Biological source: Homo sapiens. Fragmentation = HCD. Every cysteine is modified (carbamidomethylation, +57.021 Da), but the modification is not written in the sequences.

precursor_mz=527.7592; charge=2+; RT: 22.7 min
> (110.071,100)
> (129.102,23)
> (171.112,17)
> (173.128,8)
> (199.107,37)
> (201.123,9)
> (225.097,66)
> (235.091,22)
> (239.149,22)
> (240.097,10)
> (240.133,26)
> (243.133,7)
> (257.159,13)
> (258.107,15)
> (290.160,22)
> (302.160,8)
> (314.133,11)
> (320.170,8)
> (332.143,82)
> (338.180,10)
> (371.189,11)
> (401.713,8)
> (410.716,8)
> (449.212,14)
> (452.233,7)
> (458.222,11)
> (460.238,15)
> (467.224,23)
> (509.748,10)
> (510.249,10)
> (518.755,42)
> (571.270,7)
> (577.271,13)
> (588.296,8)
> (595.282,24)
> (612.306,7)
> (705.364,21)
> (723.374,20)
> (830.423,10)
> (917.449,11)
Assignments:
* 235.091 = y2 +TD
* 332.143 = y3 +P
* 460.238 = y4 +K
* 588.296 = y5 +Q
* 830.423 = y7 +LE
* 917.449 = y8 +S
* 225.097 = b2 +HS
* 338.180 = b3 +L
* 467.224 = b4 +E
* 595.282 = b5 +Q
* 723.374 = b6 +K
* 410.716 = b7++ +P
* 314.133 = y3-H2O
* 571.270 = y5-NH3
* 320.170 = b3-H2O
* 449.212 = b4-H2O
* 577.271 = b5-H2O
* 705.364 = b6-H2O
* 401.713 = b7-H2O++
* 452.233 = b8-H2O++
* 518.755 = parent-H2O++
* 171.112 = internal PT-CO
* 173.128 = internal SL-CO
* 199.107 = internal PT
* 201.123 = internal SL
* 240.097 = internal EQ-H2O
* 243.133 = internal LE
* 257.159 = internal QK
* 258.107 = internal EQ
* 371.189 = internal LEQ
* 458.222 = internal SLEQ
* 110.071 = immonium H
Possible peptides: {"HSLEQKPTD": 0.99}
Theoretical neutral mass: 1053.5091 Da
Precursor mass error: -5.0 ppm
Explained intensity: 84%
Bond coverage: 7 of 8
Species: Homo sapiens
Observed mass: 1053.504 Da